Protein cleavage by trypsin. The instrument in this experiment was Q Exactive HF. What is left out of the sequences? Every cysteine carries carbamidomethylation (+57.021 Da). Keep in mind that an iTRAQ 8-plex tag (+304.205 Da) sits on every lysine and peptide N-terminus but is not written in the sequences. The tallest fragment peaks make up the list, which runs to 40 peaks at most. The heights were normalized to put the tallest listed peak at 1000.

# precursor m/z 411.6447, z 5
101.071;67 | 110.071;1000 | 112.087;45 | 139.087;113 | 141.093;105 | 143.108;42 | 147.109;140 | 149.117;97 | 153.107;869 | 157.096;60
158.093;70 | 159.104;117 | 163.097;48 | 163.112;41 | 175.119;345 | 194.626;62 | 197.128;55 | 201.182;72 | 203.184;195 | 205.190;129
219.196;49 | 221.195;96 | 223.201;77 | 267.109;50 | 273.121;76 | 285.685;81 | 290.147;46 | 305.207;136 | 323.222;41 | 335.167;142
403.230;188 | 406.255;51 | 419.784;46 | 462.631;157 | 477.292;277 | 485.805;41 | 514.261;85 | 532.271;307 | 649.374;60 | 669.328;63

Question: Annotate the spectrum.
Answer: 175.12 is y1, 290.15 is y2, 403.23 is y3, 532.27 is y4, 669.33 is y5, 335.17 is y5++, 406.26 is b1, 419.78 is b2++, 477.29 is b3++, 462.63 is b4+++, 158.09 is y1-NH3, 273.12 is y2-NH3, 514.26 is y4-H2O, 267.11 is int. HE, 110.07 is imm(H), 112.09 is imm(R-NH3)

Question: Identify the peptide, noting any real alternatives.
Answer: TKDKHEIDR, 0.99

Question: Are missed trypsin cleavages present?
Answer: 2 in total, after K2 and K4.

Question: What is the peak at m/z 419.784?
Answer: The identity of the m/z 419.784 peak is b2++: the first 2 residues (TK), charge 2+.